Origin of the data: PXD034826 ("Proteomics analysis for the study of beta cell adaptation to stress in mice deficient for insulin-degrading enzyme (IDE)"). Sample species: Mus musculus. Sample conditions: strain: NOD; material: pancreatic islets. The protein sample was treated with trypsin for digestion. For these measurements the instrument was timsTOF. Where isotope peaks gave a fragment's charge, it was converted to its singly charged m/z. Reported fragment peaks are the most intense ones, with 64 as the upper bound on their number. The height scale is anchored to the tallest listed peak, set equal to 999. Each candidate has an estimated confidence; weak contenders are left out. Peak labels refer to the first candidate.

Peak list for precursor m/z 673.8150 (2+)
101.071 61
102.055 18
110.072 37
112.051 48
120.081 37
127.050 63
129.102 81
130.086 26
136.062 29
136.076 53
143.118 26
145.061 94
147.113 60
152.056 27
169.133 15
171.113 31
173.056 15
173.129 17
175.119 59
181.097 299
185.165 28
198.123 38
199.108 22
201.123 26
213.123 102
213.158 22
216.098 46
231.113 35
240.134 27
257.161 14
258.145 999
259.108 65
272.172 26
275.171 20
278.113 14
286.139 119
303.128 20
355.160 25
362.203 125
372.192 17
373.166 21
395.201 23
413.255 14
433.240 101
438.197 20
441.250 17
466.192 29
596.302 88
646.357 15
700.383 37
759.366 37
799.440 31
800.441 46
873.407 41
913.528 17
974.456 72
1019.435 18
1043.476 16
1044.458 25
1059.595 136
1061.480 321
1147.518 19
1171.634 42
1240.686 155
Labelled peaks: 147.113 -> y1 +K, 275.171 -> y2 +Q, 362.203 -> y3 +S, 433.240 -> y4 +A, 596.302 -> y5 +Y, 759.366 -> y6 +Y, 873.407 -> y7 +N, 974.456 -> y8 +T, 1061.480 -> y9 +S, 173.056 -> b1 +(cam)-D, 286.139 -> b2 +I, 129.102 -> y1-H2O, 130.086 -> y1-NH3, 257.161 -> y2-H2O, 1043.476 -> y9-H2O, 1044.458 -> y9-NH3, 355.160 -> b3-H2O, 145.061 -> a1, 258.145 -> a2, 173.129 -> int(IS-CO), 201.123 -> int(IS), 216.098 -> int(TN), 278.113 -> int(NY), 303.128 -> int(STN), 466.192 -> int(STNY), 101.071 -> Imm-Q, 136.076 -> Imm-Y
Peptide call: (cam)-DISTNYYASQK [0.70]; alternatively D(cam)ISTNYYASQK [0.15]
Protein: Endoplasmin (Hsp90b1, P08113)
Organism: Mus musculus
Neutral mass: 1345.615 Da